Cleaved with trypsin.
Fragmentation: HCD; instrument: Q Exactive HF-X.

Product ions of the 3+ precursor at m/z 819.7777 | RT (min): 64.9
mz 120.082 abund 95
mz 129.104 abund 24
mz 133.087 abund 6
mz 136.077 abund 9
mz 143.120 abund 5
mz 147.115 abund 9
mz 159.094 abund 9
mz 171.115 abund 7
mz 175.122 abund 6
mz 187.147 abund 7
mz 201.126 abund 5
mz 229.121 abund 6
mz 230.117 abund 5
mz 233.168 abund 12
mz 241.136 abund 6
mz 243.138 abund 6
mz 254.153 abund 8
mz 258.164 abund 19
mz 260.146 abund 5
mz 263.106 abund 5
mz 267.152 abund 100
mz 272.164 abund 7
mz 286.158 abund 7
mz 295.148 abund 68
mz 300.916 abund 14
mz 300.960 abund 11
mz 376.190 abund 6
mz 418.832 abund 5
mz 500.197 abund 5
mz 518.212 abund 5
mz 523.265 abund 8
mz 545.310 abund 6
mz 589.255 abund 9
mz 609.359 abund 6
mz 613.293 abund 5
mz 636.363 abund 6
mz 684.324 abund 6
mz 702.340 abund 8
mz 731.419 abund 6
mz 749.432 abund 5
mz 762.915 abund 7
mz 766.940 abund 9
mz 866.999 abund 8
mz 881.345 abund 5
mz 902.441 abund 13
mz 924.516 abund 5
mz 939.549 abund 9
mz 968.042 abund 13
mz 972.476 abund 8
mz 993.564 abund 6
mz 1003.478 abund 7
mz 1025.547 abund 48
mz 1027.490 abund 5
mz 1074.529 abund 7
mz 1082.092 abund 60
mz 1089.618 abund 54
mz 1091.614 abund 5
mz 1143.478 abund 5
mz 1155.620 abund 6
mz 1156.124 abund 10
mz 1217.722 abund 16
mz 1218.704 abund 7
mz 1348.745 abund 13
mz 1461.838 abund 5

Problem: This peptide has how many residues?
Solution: 22 residues.

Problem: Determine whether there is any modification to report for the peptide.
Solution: No modifications to list.

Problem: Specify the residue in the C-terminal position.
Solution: The residue is arginine (R).

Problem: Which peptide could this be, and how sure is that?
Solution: {"FFIDSDSIALMKPTAALLNFSR": 0.99}

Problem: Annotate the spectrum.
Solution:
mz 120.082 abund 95 immonium F
mz 129.104 abund 24 ?
mz 133.087 abund 6 ?
mz 136.077 abund 9 ?
mz 143.120 abund 5 ?
mz 147.115 abund 9 ?
mz 159.094 abund 9 ?
mz 171.115 abund 7 ?
mz 175.122 abund 6 y1
mz 187.147 abund 7 ?
mz 201.126 abund 5 internal-SI
mz 229.121 abund 6 internal-ID
mz 230.117 abund 5 ?
mz 233.168 abund 12 ?
mz 241.136 abund 6 ?
mz 243.138 abund 6 ?
mz 254.153 abund 8 internal-SIA-18
mz 258.164 abund 19 ?
mz 260.146 abund 5 internal-MK
mz 263.106 abund 5 ?
mz 267.152 abund 100 a2
mz 272.164 abund 7 internal-SIA
mz 286.158 abund 7 ?
mz 295.148 abund 68 b2
mz 300.916 abund 14 ?
mz 300.960 abund 11 ?
mz 376.190 abund 6 internal-FID
mz 418.832 abund 5 ?
mz 500.197 abund 5 ?
mz 518.212 abund 5 ?
mz 523.265 abund 8 b4
mz 545.310 abund 6 y10^2
mz 589.255 abund 9 ?
mz 609.359 abund 6 y11^2
mz 613.293 abund 5 ?
mz 636.363 abund 6 y5
mz 684.324 abund 6 ?
mz 702.340 abund 8 ?
mz 731.419 abund 6 y13^2
mz 749.432 abund 5 y6
mz 762.915 abund 7 ?
mz 766.940 abund 9 y14^2
mz 866.999 abund 8 y16^2
mz 881.345 abund 5 ?
mz 902.441 abund 13 ?
mz 924.516 abund 5 y17^2
mz 939.549 abund 9 ?
mz 968.042 abund 13 b18^2
mz 972.476 abund 8 ?
mz 993.564 abund 6 ?
mz 1003.478 abund 7 ?
mz 1025.547 abund 48 y19^2
mz 1027.490 abund 5 ?
mz 1074.529 abund 7 ?
mz 1082.092 abund 60 y20^2
mz 1089.618 abund 54 y10
mz 1091.614 abund 5 ?
mz 1143.478 abund 5 ?
mz 1155.620 abund 6 y21^2
mz 1156.124 abund 10 y21^2 13C
mz 1217.722 abund 16 y11
mz 1218.704 abund 7 ?
mz 1348.745 abund 13 y12
mz 1461.838 abund 5 y13